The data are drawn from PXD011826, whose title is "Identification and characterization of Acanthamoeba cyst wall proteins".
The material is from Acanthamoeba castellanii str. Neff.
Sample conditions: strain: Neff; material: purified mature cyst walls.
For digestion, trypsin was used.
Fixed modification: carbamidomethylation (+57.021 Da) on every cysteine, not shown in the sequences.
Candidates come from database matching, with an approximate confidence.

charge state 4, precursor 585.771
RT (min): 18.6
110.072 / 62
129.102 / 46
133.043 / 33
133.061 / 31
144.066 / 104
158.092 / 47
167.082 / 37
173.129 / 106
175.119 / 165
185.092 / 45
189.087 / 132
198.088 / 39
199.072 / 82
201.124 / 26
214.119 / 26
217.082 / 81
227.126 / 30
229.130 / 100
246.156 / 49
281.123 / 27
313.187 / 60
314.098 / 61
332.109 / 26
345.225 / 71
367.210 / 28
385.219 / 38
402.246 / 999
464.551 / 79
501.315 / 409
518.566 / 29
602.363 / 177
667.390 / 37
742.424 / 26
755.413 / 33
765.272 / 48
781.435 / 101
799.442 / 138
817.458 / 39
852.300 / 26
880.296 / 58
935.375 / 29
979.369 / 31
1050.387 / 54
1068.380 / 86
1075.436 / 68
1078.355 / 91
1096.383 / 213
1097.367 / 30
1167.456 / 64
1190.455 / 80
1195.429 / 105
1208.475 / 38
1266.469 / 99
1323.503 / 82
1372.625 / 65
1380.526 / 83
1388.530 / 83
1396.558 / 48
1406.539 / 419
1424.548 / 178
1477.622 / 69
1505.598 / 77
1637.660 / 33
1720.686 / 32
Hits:
1. DTDCN[+0.9840]GHGTHVAGTVGGTTVGVAR - 0.90
Modified residues: deamidation on N5; Explained intensity: 69%; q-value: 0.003; Observed mass: 2339.055 Da; Residues whose order the peaks leave open: D1-T2, C4-H10, V11-G13
Ions assigned: [(110.072, "Imm-H"), (133.043, "Imm-C(cam)"), (158.092, "y1-NH3"), (173.129, "internal-TV-CO"), (175.119, "y1"), (189.087, "a2"), (199.072, "b2-H2O"), (201.124, "internal-TV"), (214.119, "internal-VGG"), (217.082, "b2"), (229.130, "y2-NH3"), (246.156, "y2"), (314.098, "b3-H2O"), (332.109, "b3"), (345.225, "y3"), (385.219, "y4-NH3"), (402.246, "y4"), (501.315, "y5"), (602.363, "y6"), (742.424, "y8-H2O"), (799.442, "y9-H2O"), (817.458, "y9"), (1068.380, "a10"), (1096.383, "b10"), (1323.503, "b13"), (1396.558, "a14"), (1406.539, "b14-H2O"), (1424.548, "b14"), (1505.598, "b15-H2O"), (1637.660, "b17"), (1720.686, "b18-H2O")]